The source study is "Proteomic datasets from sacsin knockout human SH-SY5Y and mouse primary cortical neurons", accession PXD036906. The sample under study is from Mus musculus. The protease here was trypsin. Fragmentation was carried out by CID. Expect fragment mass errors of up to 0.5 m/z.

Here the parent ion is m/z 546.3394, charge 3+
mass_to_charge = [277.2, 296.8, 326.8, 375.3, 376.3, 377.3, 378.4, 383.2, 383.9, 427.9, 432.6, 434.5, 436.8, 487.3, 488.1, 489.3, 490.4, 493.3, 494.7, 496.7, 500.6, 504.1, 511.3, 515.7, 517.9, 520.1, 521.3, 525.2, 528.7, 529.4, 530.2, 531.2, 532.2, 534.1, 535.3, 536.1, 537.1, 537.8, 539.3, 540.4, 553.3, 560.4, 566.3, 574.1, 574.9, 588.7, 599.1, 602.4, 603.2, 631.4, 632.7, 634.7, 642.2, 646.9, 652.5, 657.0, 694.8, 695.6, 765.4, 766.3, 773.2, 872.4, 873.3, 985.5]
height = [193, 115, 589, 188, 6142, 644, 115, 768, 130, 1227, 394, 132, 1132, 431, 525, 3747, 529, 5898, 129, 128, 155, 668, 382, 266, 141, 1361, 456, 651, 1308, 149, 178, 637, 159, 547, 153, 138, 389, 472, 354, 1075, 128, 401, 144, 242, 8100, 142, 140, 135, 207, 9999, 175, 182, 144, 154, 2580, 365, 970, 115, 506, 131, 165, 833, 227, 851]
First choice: [TMT6plex]-LNNTTVLYLK[TMT6plex] (near certain)
Molecular formula: C70[13C]8H131N15[15N]2O20
Explained intensity: 76%
Backbone bonds with an ion: 5 of 9
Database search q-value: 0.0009
Order not shown by the fragments: L1-N3, T4-V6
Peak labels:
y3++ 326.8
y1 376.3
y1 isotope 377.3
y4++ 383.2
b6-H2O++ 427.9
b6++ 436.8
y2 489.3
y2 isotope 490.4
b7++ 493.3
y7++ 534.1
precursor-H2O+++ 540.4
b8++ 574.9
b9++ 631.4
y3 652.5
y4 765.4
y4 isotope 766.3
b6 872.4
b6 isotope 873.3
b7 985.5